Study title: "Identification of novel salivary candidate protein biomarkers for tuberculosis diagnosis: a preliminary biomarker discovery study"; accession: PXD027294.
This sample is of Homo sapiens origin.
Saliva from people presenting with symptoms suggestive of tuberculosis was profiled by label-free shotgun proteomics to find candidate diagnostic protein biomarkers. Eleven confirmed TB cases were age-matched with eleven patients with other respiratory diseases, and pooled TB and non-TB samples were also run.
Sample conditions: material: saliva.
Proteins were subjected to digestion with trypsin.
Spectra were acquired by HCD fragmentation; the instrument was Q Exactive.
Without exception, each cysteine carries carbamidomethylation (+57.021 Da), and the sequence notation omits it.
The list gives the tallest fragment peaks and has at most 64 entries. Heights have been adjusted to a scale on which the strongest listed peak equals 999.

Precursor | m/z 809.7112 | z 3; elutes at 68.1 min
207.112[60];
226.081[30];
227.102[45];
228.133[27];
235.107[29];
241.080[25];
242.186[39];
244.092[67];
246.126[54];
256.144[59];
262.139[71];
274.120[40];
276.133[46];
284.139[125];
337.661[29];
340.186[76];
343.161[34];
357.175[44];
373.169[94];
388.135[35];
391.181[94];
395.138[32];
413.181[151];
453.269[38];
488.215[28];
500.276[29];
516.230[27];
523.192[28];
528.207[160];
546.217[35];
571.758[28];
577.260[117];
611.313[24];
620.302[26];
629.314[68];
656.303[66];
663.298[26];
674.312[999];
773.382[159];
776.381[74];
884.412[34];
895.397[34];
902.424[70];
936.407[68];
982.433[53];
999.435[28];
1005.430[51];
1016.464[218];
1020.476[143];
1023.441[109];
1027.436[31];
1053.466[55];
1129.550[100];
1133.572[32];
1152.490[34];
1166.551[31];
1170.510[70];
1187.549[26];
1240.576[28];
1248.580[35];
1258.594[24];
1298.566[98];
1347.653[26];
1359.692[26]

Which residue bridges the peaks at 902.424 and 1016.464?
A difference of 114.040 is observed; it matches asparagine (N), residue mass 114.043.

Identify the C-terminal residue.
Lysine, i.e. K.

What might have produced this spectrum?
LKEEEFCSFQINEVPWEDK
ID confidence: firm
Alternatives: n/a

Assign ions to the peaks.
207.112 is SF-28 internal | 226.081 is NE-18 internal | 228.133 is IN internal | 235.107 is SF internal | 242.186 is b2 | 244.092 is NE internal | 256.144 is PW-28 internal | 262.139 is y2 | 276.133 is FQ internal | 284.139 is PW internal | 337.661 is y5^2 | 343.161 is NEV internal | 357.175 is INE internal | 373.169 is y3-18 | 388.135 is EEE internal | 391.181 is y3 | 395.138 is FCS internal | 413.181 is PWE internal | 516.230 is KEEE internal | 523.192 is CSFQ internal | 528.207 is PWED internal | 577.260 is y4 | 620.302 is y10-18^2 | 629.314 is b5 | 656.303 is y5-18 | 674.312 is y5 | 773.382 is y6 | 776.381 is b6 | 884.412 is y7-18 | 902.424 is y7 | 936.407 is b7 | 999.435 is y8-17 | 1005.430 is b8-18 | 1016.464 is y8 | 1023.441 is b8 | 1129.550 is y9 | 1152.490 is b9-18 | 1170.510 is b9 | 1240.576 is y10-17 | 1298.566 is b10

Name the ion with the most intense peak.
mz=674.312; ion=y5; description=the last 5 residues (PWEDK), charge 1+

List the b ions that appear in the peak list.
b2, b5, b6, b7, b8, b9 and b10.

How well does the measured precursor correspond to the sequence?
+0.7 ppm, based on a calculated m/z of 809.7106.